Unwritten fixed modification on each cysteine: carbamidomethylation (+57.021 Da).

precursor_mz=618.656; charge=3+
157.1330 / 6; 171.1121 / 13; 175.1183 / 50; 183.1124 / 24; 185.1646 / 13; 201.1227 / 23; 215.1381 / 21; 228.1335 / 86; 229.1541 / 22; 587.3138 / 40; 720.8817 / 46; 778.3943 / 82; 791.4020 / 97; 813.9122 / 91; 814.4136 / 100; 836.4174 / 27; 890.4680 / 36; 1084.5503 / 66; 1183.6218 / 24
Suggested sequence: AGVADGSIVGHVGFPESVR
Probability: 99%
Elemental formula: C81H128N24O26; Theoretical neutral mass: 1852.9432 Da; Measured neutral mass: 1852.946 Da
Peak annotations:
157.1330 / 6 n/a; 171.1121 / 13 int. VA; 175.1183 / 50 y1; 183.1124 / 24 int. SI-H2O; 185.1646 / 13 n/a; 201.1227 / 23 int. SI; 215.1381 / 21 n/a; 228.1335 / 86 b3; 229.1541 / 22 n/a; 587.3138 / 40 y5; 720.8817 / 46 y14++; 778.3943 / 82 y15++; 791.4020 / 97 y7; 813.9122 / 91 y16++; 814.4136 / 100 y16++ iso1; 836.4174 / 27 n/a; 890.4680 / 36 y8; 1084.5503 / 66 y10; 1183.6218 / 24 y11

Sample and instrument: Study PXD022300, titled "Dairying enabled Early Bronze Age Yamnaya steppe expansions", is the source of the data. Ancient dental calculus from individuals of the western Eurasian steppe, from the Eneolithic to the Late Bronze Age, was analysed by shotgun palaeoproteomics. The aim was to detect dietary milk proteins and their animal source, and to test whether dairying began at the start of the Early Bronze Age. Each run is one individual's calculus extract. The sample: organism: Homo sapiens; material: dental calculus (ancient). Protease used: trypsin. The experiment used Q Exactive HF as its mass spectrometer.